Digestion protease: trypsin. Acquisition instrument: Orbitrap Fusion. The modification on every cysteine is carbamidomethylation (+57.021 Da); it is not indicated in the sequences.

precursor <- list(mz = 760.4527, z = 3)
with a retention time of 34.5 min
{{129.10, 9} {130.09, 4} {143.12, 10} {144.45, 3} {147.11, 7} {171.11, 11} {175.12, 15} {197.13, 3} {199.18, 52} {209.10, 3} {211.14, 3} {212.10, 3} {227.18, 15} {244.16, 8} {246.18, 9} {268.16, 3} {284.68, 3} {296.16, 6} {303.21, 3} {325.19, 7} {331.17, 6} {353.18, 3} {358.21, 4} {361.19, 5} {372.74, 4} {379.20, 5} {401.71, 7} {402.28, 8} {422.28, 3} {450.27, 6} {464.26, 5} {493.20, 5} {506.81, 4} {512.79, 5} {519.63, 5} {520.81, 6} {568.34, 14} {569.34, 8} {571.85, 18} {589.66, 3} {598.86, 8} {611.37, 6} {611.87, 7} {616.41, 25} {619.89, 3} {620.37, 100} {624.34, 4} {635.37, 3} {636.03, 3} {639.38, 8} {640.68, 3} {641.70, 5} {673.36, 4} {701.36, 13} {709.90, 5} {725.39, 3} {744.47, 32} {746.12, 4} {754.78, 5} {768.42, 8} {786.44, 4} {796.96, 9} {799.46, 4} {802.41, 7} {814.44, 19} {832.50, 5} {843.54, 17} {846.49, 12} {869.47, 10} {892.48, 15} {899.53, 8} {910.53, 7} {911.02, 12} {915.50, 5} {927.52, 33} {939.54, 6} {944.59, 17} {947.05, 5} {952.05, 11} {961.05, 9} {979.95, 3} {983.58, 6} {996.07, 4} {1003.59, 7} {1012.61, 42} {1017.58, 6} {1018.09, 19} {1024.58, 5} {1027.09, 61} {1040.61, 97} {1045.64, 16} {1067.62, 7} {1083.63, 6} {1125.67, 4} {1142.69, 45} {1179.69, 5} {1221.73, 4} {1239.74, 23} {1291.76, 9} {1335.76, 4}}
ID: LISSLREQLPPTTVQTIVKR
Match confidence: 99%
Modifications: none
Molecular formula: C101H179N29O30
Error: -0.4 ppm
Share of listed intensity explained: 66%
Backbone bonds with an ion: 15 of 19
Observed mass: 2278.336 Da
Order taken from the database: S4-E7, T16-I17
Fragment matches:
620.37,y11 2+
1040.61,b9
1027.09,y18 2+
199.18,a2
1142.69,y10
1012.61,a9
927.52,b8
744.47,y6
616.41,y5
1239.74,y11
1018.09,y18-H2O 2+
571.85,y10 2+
944.59,y8
843.54,y7
1045.64,y9
227.18,b2
175.12,y1
796.96,y14-NH3 2+
402.28,y3
899.53,a8
569.34,b10 2+
611.87,y11-NH3 2+
1083.63,y19 2+
983.58,y17 2+
296.16,int(PPT)
520.81,b9 2+
939.54,b17 2+
611.37,y11-H2O 2+
709.90,b13-H2O 2+
754.78,precursor-NH3 3+
464.26,b8 2+
1125.67,y10-NH3
1221.73,y11-H2O
624.34,int(PPTTVQ)
799.46,b7
372.74,y6 2+
1335.76,b12
211.14,int(LP)
422.28,y7 2+
303.21,y2